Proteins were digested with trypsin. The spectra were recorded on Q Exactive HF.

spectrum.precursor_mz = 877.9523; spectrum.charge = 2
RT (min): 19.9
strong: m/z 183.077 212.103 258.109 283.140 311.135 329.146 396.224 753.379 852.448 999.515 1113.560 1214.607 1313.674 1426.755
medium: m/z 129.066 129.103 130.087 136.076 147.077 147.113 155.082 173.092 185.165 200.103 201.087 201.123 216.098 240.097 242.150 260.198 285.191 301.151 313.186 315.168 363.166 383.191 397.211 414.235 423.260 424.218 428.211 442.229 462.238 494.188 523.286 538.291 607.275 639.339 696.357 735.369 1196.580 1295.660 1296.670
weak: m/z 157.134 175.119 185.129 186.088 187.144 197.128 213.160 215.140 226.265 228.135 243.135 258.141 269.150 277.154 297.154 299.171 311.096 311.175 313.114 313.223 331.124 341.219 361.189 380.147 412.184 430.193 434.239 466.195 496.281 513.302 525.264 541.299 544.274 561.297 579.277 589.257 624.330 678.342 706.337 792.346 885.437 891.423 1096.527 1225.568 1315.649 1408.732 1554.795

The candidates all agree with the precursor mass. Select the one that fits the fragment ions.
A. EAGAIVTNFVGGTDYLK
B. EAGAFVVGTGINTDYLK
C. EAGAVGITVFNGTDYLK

Option A, EAGAIVTNFVGGTDYLK.

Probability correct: 90%
Could also be: EAGALVTNFVGGTDYLK	5%
Peak identities (best match):
ion	m/z
internal AG	129.066
y1-H2O	129.103
y1-NH3	130.087
immonium Y	136.076
y1	147.113
internal AI-CO	157.134
a2	173.092
b2-H2O	183.077
internal AI	185.129
internal IV-CO	185.165
internal AGA	200.103
b2	201.087
internal VT	201.123
internal IV	213.160
internal TN	216.098
b3-H2O	240.097
internal GAI	242.150
b3	258.109
y2	260.198
internal YL	277.154
internal VTN-H2O	297.154
a4	301.151
b4-H2O	311.135
internal AGAI	313.186
internal VTN	315.168
b4	329.146
internal GGTD	331.124
internal GAIV	341.219
internal NFV	361.189
internal TNF	363.166
internal TDY	380.147
a5	414.235
y3	423.260
b5-H2O	424.218
b5	442.229
internal VTNF	462.238
a6	513.302
b6-H2O	523.286
y4	538.291
b6	541.299
b7-H2O	624.330
y5	639.339
y6-H2O	678.342
y6	696.357
y7-H2O	735.369
y7	753.379
y8	852.448
y9	999.515
y10-NH3	1096.527
y10	1113.560
y11	1214.607
y12-H2O	1295.660
y12-H2O+i	1296.670
y12	1313.674
y13	1426.755